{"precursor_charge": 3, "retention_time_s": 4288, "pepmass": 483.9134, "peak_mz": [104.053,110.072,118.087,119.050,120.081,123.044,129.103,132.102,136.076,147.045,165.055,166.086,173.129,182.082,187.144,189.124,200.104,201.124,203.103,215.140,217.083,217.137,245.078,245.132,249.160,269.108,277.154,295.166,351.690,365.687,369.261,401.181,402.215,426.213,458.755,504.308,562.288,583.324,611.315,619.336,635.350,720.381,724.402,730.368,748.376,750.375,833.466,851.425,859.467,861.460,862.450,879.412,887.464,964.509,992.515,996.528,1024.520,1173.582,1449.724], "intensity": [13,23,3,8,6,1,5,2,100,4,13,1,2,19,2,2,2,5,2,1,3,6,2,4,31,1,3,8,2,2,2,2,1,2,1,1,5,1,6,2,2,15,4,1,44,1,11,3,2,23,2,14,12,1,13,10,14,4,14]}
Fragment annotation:
136.08  imm Y
249.16  a2
110.07  imm H
182.08  y1
1024.52  b8
1449.72  precursor
104.05  imm M
887.46  b7
996.53  a8
295.17  y2
217.14  internal ML-CO
245.13  internal ML
1173.58  y9
277.15  b2
217.08  internal ED-CO
426.21  y3
245.08  internal ED
859.47  a7
401.18  internal EDR
504.31  internal RPLH
269.11  internal HM
Suggested sequence: YIEDRPLHMLY
Estimated confidence: 99%
Modified residues: none
Formula: C67H100N16O18S
Theoretical neutral mass: 1448.7122 Da
Precursor mass error: +4.2 ppm
Explained intensity: 56%
Bonds covered: 5 of 10
Protein's organism: Homo sapiens

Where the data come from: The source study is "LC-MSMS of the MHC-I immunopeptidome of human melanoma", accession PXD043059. The sample analysed here came from Homo sapiens. Recorded for this sample: extract: MHC class I immunoprecipitated peptides. Prep note: protease digestion skipped. Instrument: orbitrap.